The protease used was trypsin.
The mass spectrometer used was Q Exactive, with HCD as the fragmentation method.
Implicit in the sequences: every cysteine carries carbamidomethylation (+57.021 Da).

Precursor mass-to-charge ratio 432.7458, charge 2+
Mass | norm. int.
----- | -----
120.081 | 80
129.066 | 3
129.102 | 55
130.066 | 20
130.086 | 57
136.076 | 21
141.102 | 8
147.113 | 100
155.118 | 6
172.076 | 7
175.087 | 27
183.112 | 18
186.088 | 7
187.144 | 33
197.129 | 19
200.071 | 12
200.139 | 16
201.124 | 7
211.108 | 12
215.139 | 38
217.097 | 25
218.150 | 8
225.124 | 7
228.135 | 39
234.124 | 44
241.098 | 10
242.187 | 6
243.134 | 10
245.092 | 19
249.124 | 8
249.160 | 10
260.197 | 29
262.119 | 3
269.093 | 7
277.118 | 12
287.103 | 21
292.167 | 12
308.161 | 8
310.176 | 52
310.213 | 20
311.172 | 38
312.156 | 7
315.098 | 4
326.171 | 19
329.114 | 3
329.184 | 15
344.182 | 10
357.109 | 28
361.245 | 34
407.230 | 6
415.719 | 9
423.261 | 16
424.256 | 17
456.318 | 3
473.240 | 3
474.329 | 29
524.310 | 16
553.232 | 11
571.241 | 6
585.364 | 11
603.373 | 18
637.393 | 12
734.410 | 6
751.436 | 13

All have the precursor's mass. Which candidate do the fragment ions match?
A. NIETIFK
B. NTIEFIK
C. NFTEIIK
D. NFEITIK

NFEITIK, listed as D. The matched b and y ions number 2 for A, 3 for B, 4 for C and 6 for D.

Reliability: secure, 99%
Ion assignments:
- immonium F, 120.081
- y1-H2O, 129.102
- y1-NH3, 130.086
- y1, 147.113
- a2, 234.124
- y2-H2O, 242.187
- b2-NH3, 245.092
- y2, 260.197
- b2, 262.119
- int(EIT-H2O), 326.171
- int(EIT), 344.182
- y3, 361.245
- y4-H2O, 456.318
- y4, 474.329
- y5-H2O, 585.364
- y5, 603.373
Apparently also in the isolation window: INLTLYK [z=2] - b2 228.135, y2 310.176, y3 423.261, y4 524.310, y5 637.393, y6 751.436